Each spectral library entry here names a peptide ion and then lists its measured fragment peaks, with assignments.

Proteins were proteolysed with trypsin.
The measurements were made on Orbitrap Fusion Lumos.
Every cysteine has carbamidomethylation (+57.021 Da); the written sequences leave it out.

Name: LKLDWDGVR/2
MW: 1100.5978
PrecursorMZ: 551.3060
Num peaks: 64
102.054 13
110.071 78
120.081 42
129.066 29
129.102 757
155.092 14
175.119 57 y1
195.076 21
197.165 35
199.180 22
201.087 37
212.103 39
223.071 21
225.159 28 b2-NH3
240.097 186
240.132 16
241.082 46
242.186 134 b2
249.096 15
266.120 41
270.181 60
283.105 29
294.109 14
302.645 21
312.117 106
323.134 60
331.208 247 y3
337.261 23 b3-H2O
338.182 16
351.128 179
351.167 22
352.112 36
355.271 59 b3
377.145 77
379.208 18
385.206 15
417.140 37 int. DWD
423.152 30
435.151 43
446.234 33 y4
452.177 67
463.144 85
467.223 18
470.297 20 b4
480.172 108
488.176 123
492.294 34
505.198 28
516.179 13
534.181 28
591.299 15
604.276 46
605.378 36
632.314 275 y5
733.330 24
747.340 394 y6
860.424 999 y7
880.388 31
951.438 24
971.494 48 y8-NH3
988.510 47
988.519 286 y8
1048.484 122
1101.601 129 parent
Match confidence: 99%